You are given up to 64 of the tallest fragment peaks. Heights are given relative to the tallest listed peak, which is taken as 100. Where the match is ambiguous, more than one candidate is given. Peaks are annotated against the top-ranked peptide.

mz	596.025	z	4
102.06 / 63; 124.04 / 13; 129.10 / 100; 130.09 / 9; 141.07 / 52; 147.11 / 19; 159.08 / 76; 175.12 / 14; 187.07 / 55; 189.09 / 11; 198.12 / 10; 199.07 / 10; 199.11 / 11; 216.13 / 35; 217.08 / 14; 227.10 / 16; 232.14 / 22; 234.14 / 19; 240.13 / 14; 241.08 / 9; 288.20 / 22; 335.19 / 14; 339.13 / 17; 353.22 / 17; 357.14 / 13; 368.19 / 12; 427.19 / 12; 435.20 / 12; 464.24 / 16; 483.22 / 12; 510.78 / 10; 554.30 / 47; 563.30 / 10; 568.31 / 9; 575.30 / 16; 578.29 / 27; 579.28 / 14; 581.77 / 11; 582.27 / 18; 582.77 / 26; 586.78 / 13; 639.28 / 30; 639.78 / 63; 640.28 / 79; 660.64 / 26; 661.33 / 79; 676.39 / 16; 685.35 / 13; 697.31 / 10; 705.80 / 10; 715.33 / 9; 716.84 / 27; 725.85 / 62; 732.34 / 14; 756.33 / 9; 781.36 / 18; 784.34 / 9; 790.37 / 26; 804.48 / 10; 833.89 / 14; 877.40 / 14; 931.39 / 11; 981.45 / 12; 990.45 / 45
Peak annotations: y1 (147.11) | y2 (234.14) | y3 (335.19) | y4 (464.24) | y5 (563.30) | y6 (676.39) | y7 (804.48) | y9(2+) (510.78) | y10(2+) (575.30) | y12(2+) (661.33) | y13(2+) (725.85) | y14(2+) (790.37) | y15(2+) (833.89) | y16(2+) (877.40) | y18(2+) (990.45) | y18(3+) (660.64) | y20(3+) (732.34) | y21(4+) (581.77) | b2 (187.07) | b7 (715.33) | b9 (931.39) | y1-18 (129.10) | y1-17 (130.09) | y2-18 (216.13) | y13-18(2+) (716.84) | y14-18(2+) (781.36) | y18-18(2+) (981.45) | b7-18 (697.31) | b8-18 (784.34) | a2 (159.08) | TS internal (189.09) | ES-18 internal (199.07) | PE-28 internal (199.11) | ES internal (217.08) | PE internal (227.10) | immonium E (102.06)
Candidate: GESKPESSEEGDESEKLVETSK, probability 0.99
Modified residues: none
Elemental formula: C96H157N25O45
Monoisotopic mass: 2380.0765 Da
Matched intensity: 60%
Backbone bonds with an ion: 17 of 21
Taxon: Marchantia polymorpha
Order taken from the database: S3-K4, P5-E6, G11-D12, S14-E15

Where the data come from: Taxonomy: Marchantia polymorpha. Conditions of this sample: run type: fraction series; material: thallus with rhizoids; pooled conditions: Tak-1, Tak-2, Mpfer-1, Mpmri-1; extract: strong cation exchange fractionation; fraction: SCX fraction 5. Digested with trypsin. The peptide ions were fragmented by HCD; the mass spectrometer was Q Exactive Plus.